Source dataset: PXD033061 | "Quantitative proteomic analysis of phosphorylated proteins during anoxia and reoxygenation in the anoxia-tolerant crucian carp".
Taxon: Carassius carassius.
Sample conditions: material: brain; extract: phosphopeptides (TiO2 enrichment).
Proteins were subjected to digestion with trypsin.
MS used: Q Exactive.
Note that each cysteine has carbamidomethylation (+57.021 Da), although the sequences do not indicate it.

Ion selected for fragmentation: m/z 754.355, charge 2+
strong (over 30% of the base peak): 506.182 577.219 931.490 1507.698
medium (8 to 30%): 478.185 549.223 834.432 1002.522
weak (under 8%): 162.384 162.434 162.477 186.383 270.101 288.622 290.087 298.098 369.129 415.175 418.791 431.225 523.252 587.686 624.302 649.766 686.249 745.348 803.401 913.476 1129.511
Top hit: (pyro)-QPCHAPPLTSGTMK
Reliability: very high
Chemical formula: C64H102N18O20S2 | Calculated monoisotopic mass: 1506.6959 Da | Backbone bonds with an ion: 7 of 13
Assigned peaks: 270.101 (CH-CO internal), 298.098 (CH internal), 369.129 (b3), 478.185 (a4), 506.182 (b4), 523.252 (y5), 549.223 (a5), 577.219 (b5), 624.302 (y6), 745.348 (precursor-H2O++), 834.432 (y8), 913.476 (y9-H2O), 931.490 (y9), 1002.522 (y10), 1129.511 (b11), 1507.698 (precursor)